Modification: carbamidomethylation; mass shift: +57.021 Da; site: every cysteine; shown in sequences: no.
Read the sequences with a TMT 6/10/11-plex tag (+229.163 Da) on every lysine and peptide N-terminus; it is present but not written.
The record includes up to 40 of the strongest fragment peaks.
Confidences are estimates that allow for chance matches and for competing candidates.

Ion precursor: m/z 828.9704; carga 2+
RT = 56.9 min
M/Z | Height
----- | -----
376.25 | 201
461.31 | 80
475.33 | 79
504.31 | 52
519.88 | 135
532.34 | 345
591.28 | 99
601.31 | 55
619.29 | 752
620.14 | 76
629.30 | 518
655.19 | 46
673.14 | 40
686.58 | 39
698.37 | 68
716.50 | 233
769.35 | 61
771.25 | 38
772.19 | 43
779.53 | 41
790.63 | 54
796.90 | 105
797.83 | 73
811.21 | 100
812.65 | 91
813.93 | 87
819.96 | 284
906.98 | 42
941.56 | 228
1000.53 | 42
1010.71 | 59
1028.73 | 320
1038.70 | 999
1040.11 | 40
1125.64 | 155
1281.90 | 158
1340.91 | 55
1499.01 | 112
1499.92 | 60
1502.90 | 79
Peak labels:
  475.33 y2
  629.30 y4
  1038.70 y8
  519.88 y8++
  1340.91 y12
  461.31 b3
  619.29 b5
  1028.73 b9
  1281.90 b12
  601.31 b5-H2O
  1010.71 b9-H2O
  504.31 a4
  591.28 a5
  1000.53 a9
  376.25 y1 or a2
  532.34 b4 or y3
  716.50 y5 or b6
  941.56 y7 or b8
  1125.64 b10 or y9
  819.96 p-H2O++
  620.14 b5 isotope
Rank 1: SSGASPPQSPGVK - near certain, 99%
Calculated mass: 1655.9248 Da; Mass error: +0.9 ppm; Cleavages seen: 6 of 12; Source protein: ATP-binding cassette sub-family D member 3 (PAPYR_2517, A0ABQ8UTL4); Taxon: Paratrimastix pyriformis; Measured neutral mass: 1655.926 Da

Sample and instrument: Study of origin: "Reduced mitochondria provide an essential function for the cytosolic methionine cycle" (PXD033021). Sample species: Paratrimastix pyriformis. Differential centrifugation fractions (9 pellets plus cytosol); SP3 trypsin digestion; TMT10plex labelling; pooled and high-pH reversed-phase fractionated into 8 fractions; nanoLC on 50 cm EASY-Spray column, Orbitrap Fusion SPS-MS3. Sample details: material: cells; tmt channels: differential centrifugation subcellular fractions (LOPIT). For digestion, trypsin was used. How were the spectra acquired? On Orbitrap Fusion, using CID. Fragments were measured at unit resolution, so match them within 0.5 m/z.